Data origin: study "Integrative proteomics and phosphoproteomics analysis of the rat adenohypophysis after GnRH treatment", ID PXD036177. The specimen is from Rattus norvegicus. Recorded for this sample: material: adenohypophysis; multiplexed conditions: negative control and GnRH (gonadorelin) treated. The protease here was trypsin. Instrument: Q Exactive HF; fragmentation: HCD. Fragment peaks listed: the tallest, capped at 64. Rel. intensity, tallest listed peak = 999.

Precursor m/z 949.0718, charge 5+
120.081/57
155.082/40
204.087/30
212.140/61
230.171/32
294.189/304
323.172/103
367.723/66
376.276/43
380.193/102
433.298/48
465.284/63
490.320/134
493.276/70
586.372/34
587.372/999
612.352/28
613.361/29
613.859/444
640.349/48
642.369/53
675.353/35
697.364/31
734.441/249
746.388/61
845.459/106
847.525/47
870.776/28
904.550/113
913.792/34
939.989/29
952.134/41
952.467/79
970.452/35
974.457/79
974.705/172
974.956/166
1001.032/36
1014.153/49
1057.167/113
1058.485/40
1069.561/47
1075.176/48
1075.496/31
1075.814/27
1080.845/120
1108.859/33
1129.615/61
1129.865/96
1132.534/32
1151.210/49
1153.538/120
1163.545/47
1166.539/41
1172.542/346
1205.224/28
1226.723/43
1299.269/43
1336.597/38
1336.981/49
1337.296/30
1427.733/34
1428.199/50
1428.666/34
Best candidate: [TMT6plex]-TGASEAVPSEGK[TMT6plex]GELEHSQQEEDGEEAM[Oxidation]AGPPQGLFPGGK[TMT6plex]
P(correct): 99%
Modified residues: a TMT 6/10/11-plex tag on the N-terminus, a TMT 6/10/11-plex tag on K12, oxidation on M28 and a TMT 6/10/11-plex tag on K40 | Molecular formula: C193[13C]12H321N50[15N]3O73S | Monoisotopic mass: 4740.3070 Da | Intensity explained: 74% | Backbone bonds with an ion: 21 of 39 | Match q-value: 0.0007 | Source protein: Chromogranin-A (Chga, P10354) | Residues: 295-334 | Species: Rattus norvegicus
Peaks accounted for:
- y4, 587.372
- y10^2, 613.859
- b30^3, 1172.542
- y4^2, 294.189
- y5, 734.441
- y3, 490.320
- b29^3, 1153.538
- b27^3, 1080.845
- b26^3, 1057.167
- y7, 904.550
- b7, 845.459
- int PPQ, 323.172
- int LEH, 380.193
- b28^3, 1129.865
- b23^3+i, 952.467
- int PPQGL, 493.276
- y5^2, 367.723
- b6, 746.388
- imm(F), 120.081
- y11^2, 642.369
- b25^3, 1014.153
- y2, 433.298
- int PPQGLF, 640.349
- y6, 847.525
- b17^2, 1069.561
- y1, 376.276
- b23^3, 952.134
- int GP, 155.082
- b16^2, 1001.032
- b5, 675.353
- b22^3, 913.792
- tag ion, 230.171
- b21^3, 870.776